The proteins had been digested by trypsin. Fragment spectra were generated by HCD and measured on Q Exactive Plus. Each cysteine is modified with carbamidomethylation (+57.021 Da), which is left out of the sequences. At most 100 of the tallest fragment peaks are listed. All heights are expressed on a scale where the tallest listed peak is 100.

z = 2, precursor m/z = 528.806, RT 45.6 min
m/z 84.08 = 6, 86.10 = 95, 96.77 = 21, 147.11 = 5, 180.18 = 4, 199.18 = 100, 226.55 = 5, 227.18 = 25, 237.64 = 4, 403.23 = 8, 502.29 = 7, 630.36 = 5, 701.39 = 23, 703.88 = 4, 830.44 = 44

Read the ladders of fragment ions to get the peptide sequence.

The precursor ion (m/z 528.806, charge 2+) has a neutral mass of 1055.597 Da.

Here is the y series, read from the C-terminus and starting from water plus a proton (19.018):
y1 147.11: +128.09 = K
y? 403.23: +256.12 = perhaps Q + Q
y? 502.29: +99.06 = V
y? 630.36: +128.07 = Q
y? 701.39: +71.03 = A
y? 830.44: +129.05 = E
Last y ion to whole peptide (MH+): 226.16 = perhaps L/I + L/I

Partial sequence: [gap 226.16]EAQV[gap 256.12]K.

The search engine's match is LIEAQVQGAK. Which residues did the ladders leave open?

226.16: LI, 226.168 by calculation
256.12: QGA, 256.117 by calculation
The peptide's calculated mass is 1055.598 Da.

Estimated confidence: confident, 99%
Peak identities:
m/z 199.18: a2
m/z 86.10: immonium L/I
m/z 830.44: y8
m/z 227.18: b2
m/z 701.39: y7
m/z 403.23: y4
m/z 502.29: y5
m/z 84.08: immonium K-NH3
m/z 630.36: y6
m/z 147.11: y1